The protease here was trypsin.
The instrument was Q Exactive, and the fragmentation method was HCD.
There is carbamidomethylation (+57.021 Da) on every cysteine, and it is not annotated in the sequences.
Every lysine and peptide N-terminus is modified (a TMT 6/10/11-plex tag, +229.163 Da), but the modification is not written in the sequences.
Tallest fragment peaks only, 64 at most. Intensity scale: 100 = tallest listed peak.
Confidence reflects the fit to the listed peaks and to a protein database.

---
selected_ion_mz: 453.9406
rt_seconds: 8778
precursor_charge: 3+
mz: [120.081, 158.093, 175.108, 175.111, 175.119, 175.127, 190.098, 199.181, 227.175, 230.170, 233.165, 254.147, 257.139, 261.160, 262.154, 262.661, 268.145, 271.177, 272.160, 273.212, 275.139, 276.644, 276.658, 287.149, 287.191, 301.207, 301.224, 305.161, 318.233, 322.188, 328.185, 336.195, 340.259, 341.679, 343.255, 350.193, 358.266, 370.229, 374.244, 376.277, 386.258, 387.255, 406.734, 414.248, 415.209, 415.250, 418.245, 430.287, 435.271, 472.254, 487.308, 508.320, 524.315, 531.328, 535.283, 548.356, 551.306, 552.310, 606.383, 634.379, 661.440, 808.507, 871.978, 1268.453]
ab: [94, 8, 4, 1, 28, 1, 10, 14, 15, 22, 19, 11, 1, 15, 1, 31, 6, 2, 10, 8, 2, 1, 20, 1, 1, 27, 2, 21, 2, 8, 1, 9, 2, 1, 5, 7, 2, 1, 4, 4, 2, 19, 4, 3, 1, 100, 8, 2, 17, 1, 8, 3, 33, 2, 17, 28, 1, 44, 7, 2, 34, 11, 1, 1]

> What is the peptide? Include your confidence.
{"ANHFLILFR": 0.99}

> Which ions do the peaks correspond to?
y1 at 175.119; y2 at 322.188; y3 at 435.271; y4 at 548.356; y5 at 661.440; y6 at 808.507; b1 at 301.207; b2 at 415.250; b3 at 552.310; b3²⁺ at 276.658; b4²⁺ at 350.193; b5²⁺ at 406.734; y1-NH3 at 158.093; y2-NH3 at 305.161; y3-NH3 at 418.245; y4-NH3 at 531.328; b3-NH3 at 535.283; b3-NH3²⁺ at 268.145; b4-NH3²⁺ at 341.679; a1 at 273.212; a2 at 387.255; a3 at 524.315; internal LI-CO at 199.181; internal LI at 227.175; internal FL-CO at 233.165; internal FL at 261.160; internal LIL at 340.259; internal FLI at 374.244; F immonium at 120.081; intact tag at 230.170

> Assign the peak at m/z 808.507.
That peak, m/z 808.507, is y6: the last 6 residues (FLILFR), charge 1+.

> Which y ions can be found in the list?
y1, y2, y3, y4, y5 and y6.

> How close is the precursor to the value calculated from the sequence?
Calc. m/z 453.9415, error -1.9 ppm.